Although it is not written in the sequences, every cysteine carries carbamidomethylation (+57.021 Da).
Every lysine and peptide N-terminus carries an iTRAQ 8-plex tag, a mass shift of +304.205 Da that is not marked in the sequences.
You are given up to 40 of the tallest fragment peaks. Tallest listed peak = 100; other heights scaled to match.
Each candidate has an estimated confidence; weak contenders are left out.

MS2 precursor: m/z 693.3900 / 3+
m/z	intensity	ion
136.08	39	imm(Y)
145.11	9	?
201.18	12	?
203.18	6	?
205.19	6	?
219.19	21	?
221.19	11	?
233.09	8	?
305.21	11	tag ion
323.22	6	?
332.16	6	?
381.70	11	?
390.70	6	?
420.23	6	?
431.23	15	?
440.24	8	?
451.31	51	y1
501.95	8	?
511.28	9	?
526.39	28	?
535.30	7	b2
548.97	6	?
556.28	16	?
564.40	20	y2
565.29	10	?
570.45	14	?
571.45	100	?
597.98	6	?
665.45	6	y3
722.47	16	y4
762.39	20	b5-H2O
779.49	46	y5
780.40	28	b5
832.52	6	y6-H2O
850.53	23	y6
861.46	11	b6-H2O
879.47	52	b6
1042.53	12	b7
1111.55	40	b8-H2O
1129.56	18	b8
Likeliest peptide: TETGSVYSVAGGTIK (prob. 0.99)
PTMs: only the fixed ones; Theoretical neutral mass: 2077.1517 Da; Mass error: -1.7 ppm; Measured neutral mass: 2077.148 Da; Termini: one end was not made by the enzyme

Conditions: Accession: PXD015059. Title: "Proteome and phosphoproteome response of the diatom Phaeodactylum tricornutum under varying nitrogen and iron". Sample source (organism): Phaeodactylum tricornutum. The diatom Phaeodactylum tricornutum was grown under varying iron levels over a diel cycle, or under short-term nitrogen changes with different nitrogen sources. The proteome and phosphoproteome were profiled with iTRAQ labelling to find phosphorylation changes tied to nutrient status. Recorded for this sample: material: cells. Peptides were produced with trypsin as the protease. Instrument used: LTQ Orbitrap Velos.